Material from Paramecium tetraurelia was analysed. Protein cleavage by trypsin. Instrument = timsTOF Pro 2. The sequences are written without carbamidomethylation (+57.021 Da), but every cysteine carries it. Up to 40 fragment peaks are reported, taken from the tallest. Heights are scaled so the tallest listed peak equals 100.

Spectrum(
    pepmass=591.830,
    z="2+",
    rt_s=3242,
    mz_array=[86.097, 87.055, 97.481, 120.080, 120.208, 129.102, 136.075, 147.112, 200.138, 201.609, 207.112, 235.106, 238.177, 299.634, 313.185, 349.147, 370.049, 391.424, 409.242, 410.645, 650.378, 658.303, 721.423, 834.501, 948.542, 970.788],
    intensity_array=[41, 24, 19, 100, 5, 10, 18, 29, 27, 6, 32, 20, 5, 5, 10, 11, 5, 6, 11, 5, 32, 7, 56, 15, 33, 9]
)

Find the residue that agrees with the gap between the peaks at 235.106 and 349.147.
Subtraction gives 114.041, which matches the residue mass of asparagine (N) (114.043).

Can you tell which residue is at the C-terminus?
Residue: lysine (K).

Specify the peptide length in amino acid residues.
It has 10 residues.

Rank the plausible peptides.
FSNIALQYVK
Certainty: confident

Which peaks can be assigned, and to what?
y1 at 147.112; y3 at 409.242; y5 at 650.378; y6 at 721.423; y7 at 834.501; y8 at 948.542; b2 at 235.106; b3 at 349.147; y1-H2O at 129.102; a2 at 207.112; int(ALQ) at 313.185; Imm-L/I at 86.097; Imm-N at 87.055; Imm-F at 120.080; Imm-Y at 136.075

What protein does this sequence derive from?
Uncharacterized protein (GSPATT00019830001, A0DSX0), residues 542 to 551 (other genes whose proteins hold it: 1).

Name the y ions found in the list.
y1, y3, y5, y6, y7 and y8.